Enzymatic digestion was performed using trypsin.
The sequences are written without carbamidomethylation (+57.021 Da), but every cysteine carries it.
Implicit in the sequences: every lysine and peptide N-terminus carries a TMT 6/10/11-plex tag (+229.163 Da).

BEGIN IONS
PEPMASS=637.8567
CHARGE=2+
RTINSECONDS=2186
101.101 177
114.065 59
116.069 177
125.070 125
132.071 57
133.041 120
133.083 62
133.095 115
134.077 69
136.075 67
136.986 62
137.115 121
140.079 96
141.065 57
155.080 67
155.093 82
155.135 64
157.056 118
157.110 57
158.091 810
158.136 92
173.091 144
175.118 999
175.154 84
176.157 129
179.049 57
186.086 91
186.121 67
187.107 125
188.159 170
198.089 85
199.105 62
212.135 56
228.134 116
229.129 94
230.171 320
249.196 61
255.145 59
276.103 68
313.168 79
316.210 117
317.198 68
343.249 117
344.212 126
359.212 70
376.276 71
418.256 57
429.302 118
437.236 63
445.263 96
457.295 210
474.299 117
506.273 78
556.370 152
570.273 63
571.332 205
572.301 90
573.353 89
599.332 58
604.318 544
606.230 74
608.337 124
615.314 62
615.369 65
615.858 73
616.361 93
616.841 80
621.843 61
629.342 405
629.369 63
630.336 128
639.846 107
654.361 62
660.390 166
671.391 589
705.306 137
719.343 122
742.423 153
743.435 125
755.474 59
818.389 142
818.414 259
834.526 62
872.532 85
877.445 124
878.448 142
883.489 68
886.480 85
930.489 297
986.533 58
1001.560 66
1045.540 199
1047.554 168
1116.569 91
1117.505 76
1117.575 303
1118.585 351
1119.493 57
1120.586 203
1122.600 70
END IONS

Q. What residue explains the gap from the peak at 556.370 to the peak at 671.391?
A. A gap of 115.021 fits aspartate (D), residue mass 115.027.

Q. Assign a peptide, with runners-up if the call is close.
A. NLVDAMGVAR
Est. probability: 99%

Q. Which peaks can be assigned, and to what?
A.
158.091,y1-NH3
175.118,y1
228.134,int. GVA
229.129,y2-NH3
230.171,tag ion
344.212,b1
429.302,a2
457.295,b2
556.370,b3
604.318,y6
629.342,precursor-NH3 2+
654.361,b4-NH3
671.391,b4
719.343,y7
742.423,b5
818.414,y8
930.489,b7

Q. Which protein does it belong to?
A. CCT-gamma (HaLaN_02255, A0A699YKG8, Haematococcus lacustris), residues 113 to 122.

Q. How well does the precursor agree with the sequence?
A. With a calculated m/z of 637.8580, the error comes to -2.1 ppm.

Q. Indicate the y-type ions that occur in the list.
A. y1, y6, y7 and y8.

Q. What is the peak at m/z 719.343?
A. Ion y7 is the peak at m/z 719.343: the last 7 residues (DAMGVAR), charge 1+.